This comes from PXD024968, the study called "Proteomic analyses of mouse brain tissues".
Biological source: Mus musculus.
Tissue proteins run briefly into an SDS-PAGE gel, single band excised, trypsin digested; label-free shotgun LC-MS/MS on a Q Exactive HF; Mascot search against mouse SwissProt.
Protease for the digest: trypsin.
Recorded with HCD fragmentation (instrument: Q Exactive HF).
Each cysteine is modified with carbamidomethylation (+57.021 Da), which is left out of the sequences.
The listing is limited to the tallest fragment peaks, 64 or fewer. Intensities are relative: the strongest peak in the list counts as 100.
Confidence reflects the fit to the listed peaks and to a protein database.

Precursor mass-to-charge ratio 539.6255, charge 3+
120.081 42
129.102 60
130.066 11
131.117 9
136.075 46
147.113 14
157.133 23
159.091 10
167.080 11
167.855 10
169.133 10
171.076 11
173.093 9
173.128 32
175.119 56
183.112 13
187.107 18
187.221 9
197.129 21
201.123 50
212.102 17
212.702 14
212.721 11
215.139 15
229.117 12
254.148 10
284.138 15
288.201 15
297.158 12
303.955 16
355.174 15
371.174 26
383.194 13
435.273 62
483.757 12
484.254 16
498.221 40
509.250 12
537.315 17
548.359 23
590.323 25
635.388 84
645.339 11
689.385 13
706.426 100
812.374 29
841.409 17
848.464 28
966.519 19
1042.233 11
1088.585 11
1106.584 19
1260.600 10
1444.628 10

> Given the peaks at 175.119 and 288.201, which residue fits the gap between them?
Observed difference: 113.082. Matching residue: leucine or isoleucine (L/I). Residue mass: 113.084.

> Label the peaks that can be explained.
immonium F: 120.081
internal-PV-28: 169.133
a2: 173.128
y1: 175.119
b2-18: 183.112
internal-PV: 197.129
b2: 201.123
internal-NP: 212.102
internal-PVG: 254.148
y2: 288.201
b3-18: 297.158
internal-PVGE: 383.194
y3: 435.273
internal-PVGED: 498.221
y4: 548.359
y5: 635.388
y6: 706.426
b8: 812.374
y10-18: 1088.585
y10: 1106.584

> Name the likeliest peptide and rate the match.
VTNPVGEDVASIFLR (confidence 99%)

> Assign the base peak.
The ion at m/z 706.426 is y6, corresponding to the last 6 residues (ASIFLR), charge 1+.

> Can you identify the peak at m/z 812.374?
The identity of the m/z 812.374 peak is b8: the first 8 residues (VTNPVGED), charge 1+.

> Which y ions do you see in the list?
y1, y2, y3, y4, y5, y6 and y10.